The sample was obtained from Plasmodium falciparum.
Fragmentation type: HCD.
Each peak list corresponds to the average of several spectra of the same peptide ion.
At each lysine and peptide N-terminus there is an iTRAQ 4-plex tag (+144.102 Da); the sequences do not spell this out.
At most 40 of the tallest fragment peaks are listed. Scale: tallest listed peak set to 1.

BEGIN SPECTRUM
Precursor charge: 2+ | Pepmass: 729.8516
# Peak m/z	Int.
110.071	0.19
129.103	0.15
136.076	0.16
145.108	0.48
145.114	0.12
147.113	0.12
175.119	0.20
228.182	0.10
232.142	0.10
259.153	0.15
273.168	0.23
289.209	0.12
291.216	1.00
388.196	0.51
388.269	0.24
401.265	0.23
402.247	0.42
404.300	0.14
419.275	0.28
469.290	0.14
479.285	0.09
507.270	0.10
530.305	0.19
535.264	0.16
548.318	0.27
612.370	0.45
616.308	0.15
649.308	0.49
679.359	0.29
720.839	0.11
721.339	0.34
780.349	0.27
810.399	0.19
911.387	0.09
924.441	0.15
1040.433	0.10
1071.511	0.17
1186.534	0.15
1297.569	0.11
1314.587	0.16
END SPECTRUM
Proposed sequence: QDFNMMEQK (99%)
Modified residues: only the fixed ones
Molecular formula: C56[13C]6H99N15[15N]2O19S2
Calculated monoisotopic mass: 1457.6887 Da
Share of listed intensity explained: 67%
Backbone bonds with an ion: 8 of 8
Order not shown by the fragments: none
Peak annotations: 145.108 whole tag | 273.168 b1 | 291.216 y1 | 388.196 b2 | 401.265 y2-H2O | 402.247 y2-NH3 | 419.275 y2 | 507.270 a3 | 530.305 y3-H2O | 535.264 b3 | 548.318 y3 | 649.308 b4 | 679.359 y4 | 721.339 precursor-NH3++ | 780.349 b5 | 810.399 y5 | 911.387 b6 | 924.441 y6 | 1040.433 b7 | 1071.511 y7 | 1186.534 y8